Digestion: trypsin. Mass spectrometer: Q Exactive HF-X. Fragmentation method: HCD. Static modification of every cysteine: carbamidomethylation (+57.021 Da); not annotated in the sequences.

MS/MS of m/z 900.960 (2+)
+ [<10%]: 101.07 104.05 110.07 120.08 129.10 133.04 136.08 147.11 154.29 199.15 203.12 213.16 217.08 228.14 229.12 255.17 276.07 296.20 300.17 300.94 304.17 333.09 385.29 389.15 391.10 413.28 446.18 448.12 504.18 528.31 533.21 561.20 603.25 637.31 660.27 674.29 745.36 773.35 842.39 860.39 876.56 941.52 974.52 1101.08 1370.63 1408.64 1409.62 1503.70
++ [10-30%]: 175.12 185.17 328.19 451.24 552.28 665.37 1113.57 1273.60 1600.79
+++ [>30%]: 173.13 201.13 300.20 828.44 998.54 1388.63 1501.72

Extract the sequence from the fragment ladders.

Precursor neutral mass is 1799.905 Da (m/z 900.960, charge state 2+).

Beginning at water plus a proton (19.018), read the y ions from the C-terminus:
y1 175.12: +156.10 = R
y2 304.17: +129.05 = E
y3 451.24: +147.07 = F
y4 552.28: +101.04 = T
y5 665.37: +113.09 = L/I
y6 828.44: +163.07 = Y
y7 941.52: +113.08 = L/I
y8 998.54: +57.02 = G
y9 1113.57: +115.03 = D
y10 1273.60: +160.03 = C(+57.02)
y11 1388.63: +115.03 = D
y12 1501.72: +113.09 = L/I
y13 1600.79: +99.07 = V
What is left from the last y ion to MH+: 200.12 = possibly L/I + S, or T + V

b series, N-terminal end first, starting from the mass of a proton (1.007):
b2 201.13: +200.12 = possibly L/I + S, or T + V
b3 300.20: +99.07 = V
b4 413.28: +113.08 = L/I
b5 528.31: +115.03 = D
b 860.39: +332.08 = unidentified residues

Combined: <200.12>VLDCDGLYLTFER. These steps give only the mass of each gap. L stands for leucine or isoleucine, which have the same mass.

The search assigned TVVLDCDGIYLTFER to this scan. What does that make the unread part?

- TV: calculated 200.116, observed 200.12
Total: 1799.876 Da calculated, 1799.905 Da from the precursor.

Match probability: 99%
Annotated peaks:
175.12  y1 +R
304.17  y2 +E
451.24  y3 +F
552.28  y4 +T
665.37  y5 +L
828.44  y6 +Y
941.52  y7 +I
998.54  y8 +G
1113.57  y9 +D
1273.60  y10 +C
637.31  y10(2+)
1388.63  y11 +D
1501.72  y12 +L
1600.79  y13 +V
201.13  b2 +TV
300.20  b3 +V
413.28  b4 +L
528.31  b5 +D
860.39  b8 +CDG
1370.63  y11-H2O
842.39  b8-H2O
173.13  a2
385.29  a4
185.17  int. VL-CO
199.15  int. VV
213.16  int. VL
229.12  int. LD
276.07  int. DC
328.19  int. VLD
333.09  int. CDG
389.15  int. LDC
391.10  int. DCD
446.18  int. CDGI
448.12  int. DCDG
504.18  int. LDCD
120.08  Imm-F
133.04  Imm-C(cam)
136.08  Imm-Y